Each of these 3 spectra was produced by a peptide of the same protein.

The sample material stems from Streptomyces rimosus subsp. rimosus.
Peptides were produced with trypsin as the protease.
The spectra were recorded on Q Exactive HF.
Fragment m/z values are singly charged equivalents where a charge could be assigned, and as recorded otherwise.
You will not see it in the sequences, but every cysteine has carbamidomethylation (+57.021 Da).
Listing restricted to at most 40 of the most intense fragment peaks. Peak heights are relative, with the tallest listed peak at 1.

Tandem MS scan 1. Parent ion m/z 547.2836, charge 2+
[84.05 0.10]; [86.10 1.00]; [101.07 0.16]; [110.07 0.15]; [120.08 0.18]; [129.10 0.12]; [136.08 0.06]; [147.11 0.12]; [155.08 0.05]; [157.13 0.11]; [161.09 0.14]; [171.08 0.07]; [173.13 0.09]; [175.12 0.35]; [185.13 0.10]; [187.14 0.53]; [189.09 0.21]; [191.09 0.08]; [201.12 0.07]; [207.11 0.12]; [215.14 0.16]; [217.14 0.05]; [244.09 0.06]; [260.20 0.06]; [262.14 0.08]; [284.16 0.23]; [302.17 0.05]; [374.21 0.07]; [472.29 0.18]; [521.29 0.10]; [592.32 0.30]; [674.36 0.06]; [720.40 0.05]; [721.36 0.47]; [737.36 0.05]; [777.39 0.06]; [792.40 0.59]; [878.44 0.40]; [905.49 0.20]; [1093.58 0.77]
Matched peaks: 84.05: imm. E-H2O, 86.10: imm. L/I, 101.07: imm. Q, 120.08: imm. F, 157.13: int. LA-CO, 161.09: a2, 171.08: b2-H2O, 173.13: int. SL-CO, 175.12: y1, 185.13: int. LA, 189.09: b2, 201.12: int. SL, 284.16: b3-H2O, 302.17: b3, 374.21: y3, 521.29: y4, 592.32: y5, 721.36: y6, 792.40: y7, 905.49: y8
Proposed peptides:
  TSLAEAFQAR [firm]

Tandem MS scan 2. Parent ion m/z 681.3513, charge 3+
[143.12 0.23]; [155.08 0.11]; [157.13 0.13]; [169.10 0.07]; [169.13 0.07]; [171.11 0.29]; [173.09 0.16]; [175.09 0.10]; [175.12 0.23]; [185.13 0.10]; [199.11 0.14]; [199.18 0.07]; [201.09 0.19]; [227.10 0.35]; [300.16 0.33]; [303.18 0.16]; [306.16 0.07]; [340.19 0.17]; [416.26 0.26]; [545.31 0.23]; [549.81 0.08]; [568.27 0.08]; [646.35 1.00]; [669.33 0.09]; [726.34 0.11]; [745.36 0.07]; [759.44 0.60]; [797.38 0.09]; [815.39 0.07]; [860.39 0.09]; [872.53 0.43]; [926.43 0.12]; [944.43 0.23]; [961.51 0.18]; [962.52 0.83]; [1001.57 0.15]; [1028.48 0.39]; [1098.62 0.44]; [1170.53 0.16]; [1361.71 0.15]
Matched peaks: 143.12: a2, 155.08: int. AT-H2O, 171.11: b2, 173.09: int. AT, 175.12: y1, 199.11: int. EP-CO, 201.09: int. AE, 227.10: int. EP, 300.16: int. ELG, 303.18: y3, 340.19: int. PEL, 416.26: y4, 545.31: y5, 549.81: y10++, 568.27: b7-H2O, 646.35: y6, 669.33: b8-H2O, 726.34: b9-H2O, 759.44: y7, 797.38: b10-H2O, 815.39: b10, 872.53: y8, 926.43: b11-H2O, 944.43: b11, 1001.57: y9, 1098.62: y10, 1170.53: b13
Proposed peptides:
  LGGTDAATGAEPELITELGAR [firm]

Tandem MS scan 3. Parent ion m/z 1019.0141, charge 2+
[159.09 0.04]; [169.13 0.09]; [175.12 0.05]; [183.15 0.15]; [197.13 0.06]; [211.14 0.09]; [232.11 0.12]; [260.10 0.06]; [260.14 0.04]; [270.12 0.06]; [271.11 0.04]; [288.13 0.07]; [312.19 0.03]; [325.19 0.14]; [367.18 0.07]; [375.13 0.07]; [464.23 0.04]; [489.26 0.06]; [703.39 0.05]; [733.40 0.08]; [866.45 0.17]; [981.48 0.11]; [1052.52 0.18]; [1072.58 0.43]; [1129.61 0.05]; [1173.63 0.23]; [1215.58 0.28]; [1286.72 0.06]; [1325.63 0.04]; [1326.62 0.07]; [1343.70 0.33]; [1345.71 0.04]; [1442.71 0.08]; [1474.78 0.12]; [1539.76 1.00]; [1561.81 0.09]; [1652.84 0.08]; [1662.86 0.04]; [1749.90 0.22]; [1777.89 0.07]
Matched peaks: 159.09: imm. W, 175.12: y1, 183.15: int. PL-CO, 197.13: int. PV, 211.14: int. PL, 260.14: a2, 270.12: b2-H2O, 288.13: b2, 312.19: int. TPL, 325.19: int. PVQ, 367.18: b3-H2O, 489.26: y3, 703.39: y5, 866.45: y6, 981.48: y7, 1052.52: y8, 1215.58: y9, 1325.63: y10-H2O, 1326.62: y10-NH3, 1442.71: y11, 1539.76: y12, 1652.84: y13, 1749.90: y14
Proposed peptides:
  WTPLPVQYADYTLWQR [firm]

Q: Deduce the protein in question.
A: Tyrocidine synthase 3 (tycC3, A0ABY3YY77).